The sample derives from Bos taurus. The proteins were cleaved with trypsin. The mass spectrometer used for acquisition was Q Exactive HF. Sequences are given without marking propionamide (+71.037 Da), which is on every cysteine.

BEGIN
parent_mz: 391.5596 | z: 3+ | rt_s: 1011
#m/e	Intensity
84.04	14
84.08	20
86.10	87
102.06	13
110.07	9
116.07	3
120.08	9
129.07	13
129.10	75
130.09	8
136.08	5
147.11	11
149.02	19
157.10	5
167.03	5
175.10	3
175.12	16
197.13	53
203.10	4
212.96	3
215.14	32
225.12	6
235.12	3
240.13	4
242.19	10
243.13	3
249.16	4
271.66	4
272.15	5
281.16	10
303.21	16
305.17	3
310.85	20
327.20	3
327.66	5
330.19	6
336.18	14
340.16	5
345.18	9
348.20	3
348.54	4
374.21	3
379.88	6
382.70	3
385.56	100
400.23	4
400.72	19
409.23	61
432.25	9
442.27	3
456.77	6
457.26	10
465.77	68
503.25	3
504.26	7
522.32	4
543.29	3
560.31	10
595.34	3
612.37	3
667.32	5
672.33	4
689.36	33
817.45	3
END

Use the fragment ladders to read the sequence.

A precursor at m/z 391.5596 with charge 3+ means a neutral mass of 1171.657 Da.

y-ion ladder, read starting at the C-terminus, from H2O plus a proton (19.018):
y1 175.12: +156.10 = R
y2 303.21: +128.09 = K
y3 432.25: +129.04 = E
y4 560.31: +128.06 = Q
y5 689.36: +129.05 = E
y6 817.45: +128.09 = K
End of the y ladder to MH+: 355.21 = unidentified residues

Sequence with mass gaps: [355.21]KEQEKR.

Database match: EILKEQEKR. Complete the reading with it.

EIL accounts for the 355.21 gap (calc. 355.211).
Peptide mass: 1171.656 Da (calculated).

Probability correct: 99%
Peak labels: {"Imm-E-18": 84.04, "Imm-K-17": 84.08, "Imm-L/I": 86.10, "a1": 102.06, "y1": 175.12, "a2": 215.14, "b2-18": 225.12, "int(LK)": 242.19, "b2": 243.13, "y4-18(2+)": 271.66, "y4-17(2+)": 272.15, "y2": 303.21, "y7(3+)": 310.85, "y5-18(2+)": 336.18, "y5(2+)": 345.18, "y8(3+)": 348.54, "parent-18(3+)": 385.56, "y6-18(2+)": 400.23, "y6-17(2+)": 400.72, "y6(2+)": 409.23, "y3": 432.25, "y7-18(2+)": 456.77, "y7-17(2+)": 457.26, "y7(2+)": 465.77, "y8(2+)": 522.32, "y4-17": 543.29, "y4": 560.31, "b5-18": 595.34, "y5-17": 672.33, "y5": 689.36, "y6": 817.45}